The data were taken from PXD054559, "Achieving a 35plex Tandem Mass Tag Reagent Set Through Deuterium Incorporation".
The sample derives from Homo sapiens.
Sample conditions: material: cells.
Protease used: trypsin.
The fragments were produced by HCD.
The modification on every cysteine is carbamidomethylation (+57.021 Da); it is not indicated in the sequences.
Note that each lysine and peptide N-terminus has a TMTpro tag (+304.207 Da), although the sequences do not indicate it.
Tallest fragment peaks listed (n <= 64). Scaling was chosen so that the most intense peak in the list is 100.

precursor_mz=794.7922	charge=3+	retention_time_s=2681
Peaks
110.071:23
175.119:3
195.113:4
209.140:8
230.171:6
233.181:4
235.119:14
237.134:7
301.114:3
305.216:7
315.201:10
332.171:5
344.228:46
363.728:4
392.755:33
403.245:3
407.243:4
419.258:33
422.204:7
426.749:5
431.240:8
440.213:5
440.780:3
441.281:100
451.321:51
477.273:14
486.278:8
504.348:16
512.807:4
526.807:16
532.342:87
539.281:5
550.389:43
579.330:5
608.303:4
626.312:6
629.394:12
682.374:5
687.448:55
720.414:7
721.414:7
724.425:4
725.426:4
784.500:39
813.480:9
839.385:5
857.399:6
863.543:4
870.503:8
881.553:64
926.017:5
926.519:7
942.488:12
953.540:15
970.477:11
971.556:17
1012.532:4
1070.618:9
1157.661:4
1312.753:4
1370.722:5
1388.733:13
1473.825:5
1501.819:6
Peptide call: NLPPSGTVSSSGIPPHVK (near certain, 99%)
Modifications: only the fixed ones | Calculated mass: 2381.3564 Da | Mass error: -0.7 ppm | Cleavages seen: 14 of 17 | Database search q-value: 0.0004 | Order taken from the database: P4-S5, S10-G12
Peak labels: 110.071 -> H immonium, 195.113 -> internal PP, 209.140 -> internal HV-CO, 235.119 -> internal PH, 237.134 -> internal HV, 305.216 -> tag ion, 332.171 -> internal PPH, 344.228 -> y3 2+, 392.755 -> y4 2+, 419.258 -> b1, 431.240 -> internal PPHV, 440.213 -> internal PPSGT, 441.281 -> y5 2+, 451.321 -> y1, 504.348 -> a2, 532.342 -> b2, 539.281 -> internal PPSGTV, 550.389 -> y2, 629.394 -> b3, 687.448 -> y3, 784.500 -> y4, 813.480 -> b5, 870.503 -> b6, 881.553 -> y5, 926.017 -> y16 2+, 926.519 -> y16 2+ 13C, 953.540 -> b7-H2O, 971.556 -> b7, 1070.618 -> b8, 1157.661 -> b9, 1312.753 -> y10, 1370.722 -> b12-H2O, 1388.733 -> b12, 1473.825 -> a13, 1501.819 -> b13